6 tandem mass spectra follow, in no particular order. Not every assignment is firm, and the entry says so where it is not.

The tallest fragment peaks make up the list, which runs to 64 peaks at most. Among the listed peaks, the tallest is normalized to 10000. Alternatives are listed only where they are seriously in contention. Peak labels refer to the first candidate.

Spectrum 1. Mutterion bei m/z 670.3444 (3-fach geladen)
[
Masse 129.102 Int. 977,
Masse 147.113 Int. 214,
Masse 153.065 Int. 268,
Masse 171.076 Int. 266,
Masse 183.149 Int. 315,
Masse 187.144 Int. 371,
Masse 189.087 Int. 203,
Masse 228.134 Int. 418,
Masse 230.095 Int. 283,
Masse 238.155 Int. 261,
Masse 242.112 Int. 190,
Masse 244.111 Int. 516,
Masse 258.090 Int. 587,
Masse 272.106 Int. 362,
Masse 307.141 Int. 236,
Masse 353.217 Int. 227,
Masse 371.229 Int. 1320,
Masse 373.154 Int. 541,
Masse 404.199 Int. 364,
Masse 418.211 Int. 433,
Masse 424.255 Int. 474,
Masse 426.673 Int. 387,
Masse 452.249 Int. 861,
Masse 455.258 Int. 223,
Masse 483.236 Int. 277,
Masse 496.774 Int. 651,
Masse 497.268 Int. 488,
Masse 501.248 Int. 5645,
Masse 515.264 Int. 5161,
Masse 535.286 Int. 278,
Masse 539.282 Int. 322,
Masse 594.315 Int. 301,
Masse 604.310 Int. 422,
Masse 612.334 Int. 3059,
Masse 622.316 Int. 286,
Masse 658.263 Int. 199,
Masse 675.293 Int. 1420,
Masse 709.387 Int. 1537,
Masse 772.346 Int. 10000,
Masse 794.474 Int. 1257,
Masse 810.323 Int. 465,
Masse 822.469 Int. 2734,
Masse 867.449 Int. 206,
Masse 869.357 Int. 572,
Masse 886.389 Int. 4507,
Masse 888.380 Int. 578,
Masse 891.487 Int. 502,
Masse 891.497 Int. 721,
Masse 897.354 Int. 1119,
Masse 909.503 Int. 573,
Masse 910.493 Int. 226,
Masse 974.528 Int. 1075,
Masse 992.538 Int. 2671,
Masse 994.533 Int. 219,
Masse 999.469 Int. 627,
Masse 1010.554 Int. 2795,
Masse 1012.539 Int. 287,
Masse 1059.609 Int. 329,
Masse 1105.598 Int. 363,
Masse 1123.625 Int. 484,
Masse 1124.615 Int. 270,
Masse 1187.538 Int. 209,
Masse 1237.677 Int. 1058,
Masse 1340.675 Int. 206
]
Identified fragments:
147.113 → y1 +K
307.141 → y2 +C(+57.02)
404.199 → y3 +P
501.248 → y4 +P
675.293 → y5 +C(+71.04)
772.346 → y6 +P
886.389 → y7 +N
999.469 → y8 +I
371.229 → b3 +KLE
612.334 → b6 +PSG
709.387 → b7 +P
822.469 → b8 +I
909.503 → b9 +S
455.258 → b9(2+)
1010.554 → b10 +T
1123.625 → b11 +I
1237.677 → b12 +N
129.102 → y1-H2O
483.236 → y4-H2O
658.263 → y5-NH3
869.357 → y7-NH3
353.217 → b3-H2O
891.497 → b9-H2O
992.538 → b10-H2O
496.774 → b10-H2O(2+)
497.268 → b10-NH3(2+)
794.474 → a8
171.076 → int. ST-H2O
189.087 → int. ST
228.134 → int. IN
230.095 → int. PC(+57.02)-CO
242.112 → int. PSG
244.111 → int. PC(+71.04)-CO
258.090 → int. PC(+57.02)
272.106 → int. PC(+71.04)
452.249 → int. PSGPI
539.282 → int. PSGPIS
Top hit: KLEPSGPISTINPC(+71.04)PPC(+57.02)K, probability 90%
Theoretical neutral mass: 2008.0122 Da; Precursor mass error: -0.4 ppm; Explained intensity: 76%

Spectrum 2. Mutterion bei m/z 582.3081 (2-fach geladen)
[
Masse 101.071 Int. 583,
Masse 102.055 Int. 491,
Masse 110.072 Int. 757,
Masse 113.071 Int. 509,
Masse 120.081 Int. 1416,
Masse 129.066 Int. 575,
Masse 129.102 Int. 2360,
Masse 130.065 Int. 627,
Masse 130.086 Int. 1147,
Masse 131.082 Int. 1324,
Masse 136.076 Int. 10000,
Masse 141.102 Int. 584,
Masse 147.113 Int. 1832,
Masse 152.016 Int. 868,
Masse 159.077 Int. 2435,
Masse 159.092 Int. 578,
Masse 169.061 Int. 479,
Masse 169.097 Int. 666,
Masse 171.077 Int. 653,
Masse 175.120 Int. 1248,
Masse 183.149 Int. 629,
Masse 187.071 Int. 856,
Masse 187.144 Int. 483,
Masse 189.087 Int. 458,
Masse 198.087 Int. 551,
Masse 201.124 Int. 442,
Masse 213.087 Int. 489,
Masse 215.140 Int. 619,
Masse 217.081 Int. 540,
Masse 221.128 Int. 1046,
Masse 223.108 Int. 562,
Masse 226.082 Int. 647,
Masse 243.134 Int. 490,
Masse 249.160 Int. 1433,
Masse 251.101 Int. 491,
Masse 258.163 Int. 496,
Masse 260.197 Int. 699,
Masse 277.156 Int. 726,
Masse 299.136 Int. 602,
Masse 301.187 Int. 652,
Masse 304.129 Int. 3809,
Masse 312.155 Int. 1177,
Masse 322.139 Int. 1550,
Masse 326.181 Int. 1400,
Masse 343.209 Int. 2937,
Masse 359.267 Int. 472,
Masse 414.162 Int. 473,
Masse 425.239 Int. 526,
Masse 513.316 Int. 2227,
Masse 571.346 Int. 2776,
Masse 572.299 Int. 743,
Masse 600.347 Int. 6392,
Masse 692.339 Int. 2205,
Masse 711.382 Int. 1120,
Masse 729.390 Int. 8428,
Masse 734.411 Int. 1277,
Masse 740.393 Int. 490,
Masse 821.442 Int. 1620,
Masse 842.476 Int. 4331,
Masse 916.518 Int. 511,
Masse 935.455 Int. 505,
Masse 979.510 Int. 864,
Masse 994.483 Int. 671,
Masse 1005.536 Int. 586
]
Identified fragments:
175.120 → y1 +R
343.209 → y3 +PA
513.316 → y5 +GI
600.347 → y6 +S
729.390 → y7 +E
842.476 → y8 +L
1005.536 → y9 +Y
159.077 → b2 +AS
322.139 → b3 +Y
326.181 → y3-NH3
711.382 → y7-H2O
304.129 → b3-H2O
131.082 → a2
141.102 → int. PA-CO
169.097 → int. PA
189.087 → int. ES-CO
215.140 → int. LE-CO
217.081 → int. ES
223.108 → int. SY-CO
243.134 → int. LE
249.160 → int. YL-CO
251.101 → int. SY
277.156 → int. YL
102.055 → Imm-E
136.076 → Imm-Y
Top hit: ASYLESGIPAR, probability 75%

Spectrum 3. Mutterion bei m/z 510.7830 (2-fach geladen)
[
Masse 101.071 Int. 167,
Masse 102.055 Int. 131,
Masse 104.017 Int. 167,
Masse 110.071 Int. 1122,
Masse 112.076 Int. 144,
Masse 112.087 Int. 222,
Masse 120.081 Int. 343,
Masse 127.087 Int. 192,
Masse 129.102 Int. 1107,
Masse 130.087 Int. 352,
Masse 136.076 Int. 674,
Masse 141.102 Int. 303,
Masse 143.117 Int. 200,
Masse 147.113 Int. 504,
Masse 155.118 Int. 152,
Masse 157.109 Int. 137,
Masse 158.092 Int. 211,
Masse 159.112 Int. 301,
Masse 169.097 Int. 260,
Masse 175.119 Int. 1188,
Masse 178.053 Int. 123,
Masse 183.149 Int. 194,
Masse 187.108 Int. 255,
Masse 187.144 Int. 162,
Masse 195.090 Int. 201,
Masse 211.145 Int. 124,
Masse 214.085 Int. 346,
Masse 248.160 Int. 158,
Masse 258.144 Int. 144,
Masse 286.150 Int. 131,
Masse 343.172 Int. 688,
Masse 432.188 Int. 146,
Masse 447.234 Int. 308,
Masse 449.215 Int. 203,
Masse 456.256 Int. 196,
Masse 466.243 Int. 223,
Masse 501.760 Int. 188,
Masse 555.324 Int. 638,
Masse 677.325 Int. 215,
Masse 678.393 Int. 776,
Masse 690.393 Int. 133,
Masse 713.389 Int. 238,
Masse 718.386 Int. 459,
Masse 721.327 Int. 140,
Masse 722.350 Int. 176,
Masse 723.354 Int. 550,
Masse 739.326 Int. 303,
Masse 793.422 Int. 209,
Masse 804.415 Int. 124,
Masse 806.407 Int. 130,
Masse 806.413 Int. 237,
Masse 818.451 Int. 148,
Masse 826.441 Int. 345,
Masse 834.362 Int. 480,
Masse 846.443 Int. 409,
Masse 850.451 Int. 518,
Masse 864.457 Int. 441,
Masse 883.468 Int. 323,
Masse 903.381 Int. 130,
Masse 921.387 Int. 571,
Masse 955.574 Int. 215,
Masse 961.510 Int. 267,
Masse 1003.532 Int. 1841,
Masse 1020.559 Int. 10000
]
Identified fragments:
147.113 → y1 +K
248.160 → y2 +T
713.389 → y6
850.451 → y7 +H
129.102 → y1-H2O
130.087 → y1-NH3
143.117 → a2
1020.559 → p
110.071 → Imm-H
Top hit: GLHNHLTTK, probability 65%

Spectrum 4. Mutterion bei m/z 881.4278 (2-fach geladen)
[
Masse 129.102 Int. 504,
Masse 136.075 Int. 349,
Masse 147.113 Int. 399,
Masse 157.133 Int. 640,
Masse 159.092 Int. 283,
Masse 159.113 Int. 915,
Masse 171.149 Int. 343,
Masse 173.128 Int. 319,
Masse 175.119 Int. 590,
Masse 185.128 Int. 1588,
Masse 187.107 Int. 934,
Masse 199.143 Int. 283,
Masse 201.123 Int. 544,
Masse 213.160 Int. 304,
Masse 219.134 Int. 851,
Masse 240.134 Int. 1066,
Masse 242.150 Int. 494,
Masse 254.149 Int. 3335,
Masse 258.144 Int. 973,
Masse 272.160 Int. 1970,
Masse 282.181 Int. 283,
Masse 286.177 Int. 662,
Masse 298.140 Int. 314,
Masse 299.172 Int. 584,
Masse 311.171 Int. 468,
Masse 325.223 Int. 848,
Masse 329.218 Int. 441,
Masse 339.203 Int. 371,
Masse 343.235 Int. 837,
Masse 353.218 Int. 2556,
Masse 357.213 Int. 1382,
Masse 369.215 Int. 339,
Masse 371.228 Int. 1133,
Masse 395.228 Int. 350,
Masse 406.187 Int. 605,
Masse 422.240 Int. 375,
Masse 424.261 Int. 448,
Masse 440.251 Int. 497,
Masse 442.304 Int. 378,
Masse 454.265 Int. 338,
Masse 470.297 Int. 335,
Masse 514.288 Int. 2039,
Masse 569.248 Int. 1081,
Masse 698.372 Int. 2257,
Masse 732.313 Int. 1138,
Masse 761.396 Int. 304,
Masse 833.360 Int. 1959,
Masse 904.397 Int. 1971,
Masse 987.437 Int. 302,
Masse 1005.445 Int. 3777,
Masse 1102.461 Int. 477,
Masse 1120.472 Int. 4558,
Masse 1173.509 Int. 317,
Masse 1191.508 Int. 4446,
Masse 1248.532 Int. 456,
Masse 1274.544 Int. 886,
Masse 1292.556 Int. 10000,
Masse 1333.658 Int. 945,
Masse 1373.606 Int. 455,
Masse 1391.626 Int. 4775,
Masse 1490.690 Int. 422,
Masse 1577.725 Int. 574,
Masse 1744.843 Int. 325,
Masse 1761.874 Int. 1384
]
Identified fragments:
175.119 → y1 +R
406.187 → y3 +C(+57.02)A
569.248 → y4 +Y
732.313 → y5 +Y
833.360 → y6 +T
904.397 → y7 +A
1005.445 → y8 +T
1120.472 → y9 +D
1191.508 → y10 +A
1292.556 → y11 +T
1391.626 → y12 +V
1490.690 → y13 +V
1577.725 → y14 +S
185.128 → b2 +IA
272.160 → b3 +S
371.228 → b4 +V
470.297 → b5 +V
987.437 → y8-H2O
1102.461 → y9-H2O
1173.509 → y10-H2O
1274.544 → y11-H2O
1373.606 → y12-H2O
254.149 → b3-H2O
353.218 → b4-H2O
157.133 → a2
343.235 → a4
442.304 → a5
159.113 → int. SV-CO
171.149 → int. VV-CO
173.128 → int. VT-CO
187.107 → int. SV
199.143 → int. VV
201.123 → int. VT
240.134 → int. ASV-H2O
258.144 → int. ASV
286.177 → int. SVV
357.213 → int. ASVV
136.075 → Imm-Y
Top hit: IASVVTADTATYYC(+57.02)AR, probability 75%

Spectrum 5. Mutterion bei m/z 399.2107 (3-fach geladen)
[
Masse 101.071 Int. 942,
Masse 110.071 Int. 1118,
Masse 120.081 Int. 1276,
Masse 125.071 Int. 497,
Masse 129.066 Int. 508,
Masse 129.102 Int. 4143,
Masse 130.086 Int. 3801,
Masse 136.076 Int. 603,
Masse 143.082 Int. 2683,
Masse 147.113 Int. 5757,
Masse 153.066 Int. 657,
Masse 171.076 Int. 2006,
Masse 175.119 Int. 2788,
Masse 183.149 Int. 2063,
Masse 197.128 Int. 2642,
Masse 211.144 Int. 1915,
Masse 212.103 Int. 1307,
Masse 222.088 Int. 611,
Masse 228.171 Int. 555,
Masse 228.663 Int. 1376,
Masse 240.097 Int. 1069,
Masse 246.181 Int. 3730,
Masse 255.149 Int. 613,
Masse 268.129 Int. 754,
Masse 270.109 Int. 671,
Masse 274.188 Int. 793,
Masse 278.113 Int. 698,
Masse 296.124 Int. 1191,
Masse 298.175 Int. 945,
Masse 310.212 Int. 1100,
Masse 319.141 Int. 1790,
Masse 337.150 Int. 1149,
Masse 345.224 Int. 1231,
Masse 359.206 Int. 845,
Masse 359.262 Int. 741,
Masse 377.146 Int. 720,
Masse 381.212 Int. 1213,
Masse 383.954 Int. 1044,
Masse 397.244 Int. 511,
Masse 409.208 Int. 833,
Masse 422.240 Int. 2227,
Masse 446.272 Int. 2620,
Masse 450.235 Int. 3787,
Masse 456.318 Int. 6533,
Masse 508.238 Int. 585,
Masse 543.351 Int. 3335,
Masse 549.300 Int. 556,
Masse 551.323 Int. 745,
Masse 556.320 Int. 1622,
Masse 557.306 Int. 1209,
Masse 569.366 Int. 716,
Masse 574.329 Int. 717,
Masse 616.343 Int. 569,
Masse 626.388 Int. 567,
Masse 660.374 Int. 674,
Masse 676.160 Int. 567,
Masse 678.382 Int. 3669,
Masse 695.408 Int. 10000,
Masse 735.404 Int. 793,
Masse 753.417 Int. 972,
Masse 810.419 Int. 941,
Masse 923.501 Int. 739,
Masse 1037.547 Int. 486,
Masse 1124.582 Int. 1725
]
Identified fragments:
175.119 → y1 +R
359.206 → y3 +PS
616.343 → y6 +TGV
810.419 → y7 +H(+57.02)
923.501 → y8 +L
1037.547 → y9 +N
1124.582 → y10 +S
110.071 → Imm-H
Top hit: ASNLH(+57.02)TGVPSR, probability 40%

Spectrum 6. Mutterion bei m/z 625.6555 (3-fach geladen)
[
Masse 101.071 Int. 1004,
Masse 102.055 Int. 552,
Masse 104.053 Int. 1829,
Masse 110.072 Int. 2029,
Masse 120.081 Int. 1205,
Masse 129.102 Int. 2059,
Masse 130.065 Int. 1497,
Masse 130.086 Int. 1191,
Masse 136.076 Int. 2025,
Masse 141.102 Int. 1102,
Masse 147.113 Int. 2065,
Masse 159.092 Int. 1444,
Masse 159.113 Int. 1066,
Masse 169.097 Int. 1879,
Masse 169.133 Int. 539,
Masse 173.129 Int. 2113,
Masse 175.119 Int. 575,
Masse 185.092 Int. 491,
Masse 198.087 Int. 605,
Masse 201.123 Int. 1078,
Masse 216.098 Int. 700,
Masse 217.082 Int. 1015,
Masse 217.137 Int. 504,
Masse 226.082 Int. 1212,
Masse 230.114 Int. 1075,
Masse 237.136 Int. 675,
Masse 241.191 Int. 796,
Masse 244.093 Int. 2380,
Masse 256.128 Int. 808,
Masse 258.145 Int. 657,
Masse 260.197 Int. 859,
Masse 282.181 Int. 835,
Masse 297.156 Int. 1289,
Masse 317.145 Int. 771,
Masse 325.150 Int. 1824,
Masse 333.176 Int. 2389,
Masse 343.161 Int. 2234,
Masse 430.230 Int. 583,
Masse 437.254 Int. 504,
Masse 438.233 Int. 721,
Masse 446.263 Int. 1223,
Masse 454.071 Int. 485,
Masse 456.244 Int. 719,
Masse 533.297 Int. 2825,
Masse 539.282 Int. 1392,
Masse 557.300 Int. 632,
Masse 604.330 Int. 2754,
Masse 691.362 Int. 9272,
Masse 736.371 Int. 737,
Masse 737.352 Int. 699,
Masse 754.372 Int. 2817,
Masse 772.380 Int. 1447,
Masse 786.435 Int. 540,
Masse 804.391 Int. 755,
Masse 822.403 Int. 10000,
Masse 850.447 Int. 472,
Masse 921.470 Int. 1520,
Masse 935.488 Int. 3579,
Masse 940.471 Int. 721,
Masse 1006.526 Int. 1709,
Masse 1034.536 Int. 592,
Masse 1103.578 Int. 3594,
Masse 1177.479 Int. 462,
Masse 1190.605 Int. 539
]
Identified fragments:
147.113 → y1 +K
333.176 → y3 +GE
446.263 → y4 +L
533.297 → y5 +S
604.330 → y6 +A
691.362 → y7 +S
822.403 → y8 +M
935.488 → y9 +I
1006.526 → y10 +A
1103.578 → y11 +P
1190.605 → y12 +S
244.093 → b2 +EN
343.161 → b3 +V
456.244 → b4 +L
557.300 → b5 +T
772.380 → b7 +QS
940.471 → b9 +PA
129.102 → y1-H2O
130.086 → y1-NH3
258.145 → y2-H2O
804.391 → y8-H2O
226.082 → b2-H2O
325.150 → b3-H2O
438.233 → b4-H2O
539.282 → b5-H2O
754.372 → b7-H2O
102.055 → a1
216.098 → a2
141.102 → int. PA-CO
169.097 → int. PA
173.129 → int. SL-CO
185.092 → int. SP
201.123 → int. SL
230.114 → int. TQ
256.128 → int. SPA
282.181 → int. PAI
317.145 → int. TQS
430.230 → int. LTQS
101.071 → Imm-Q
104.053 → Imm-M
Top hit: ENVLTQSPAIMSASLGEK, probability 75%

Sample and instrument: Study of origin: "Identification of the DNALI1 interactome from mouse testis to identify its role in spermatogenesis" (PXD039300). In terms of species, the sample is from Mus musculus. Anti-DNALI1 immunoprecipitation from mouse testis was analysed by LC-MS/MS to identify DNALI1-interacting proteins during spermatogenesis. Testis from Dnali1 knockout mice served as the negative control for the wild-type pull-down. Sample details: material: testis; genotype: wild type; treatment: anti-DNALI1 immunoprecipitation; extract: anti-DNALI1 immunoprecipitate; method: Orbitrap Fusion HCD DDA. Protease: trypsin. Fragment peaks have been charge-reduced to 1+ wherever their charge could be determined.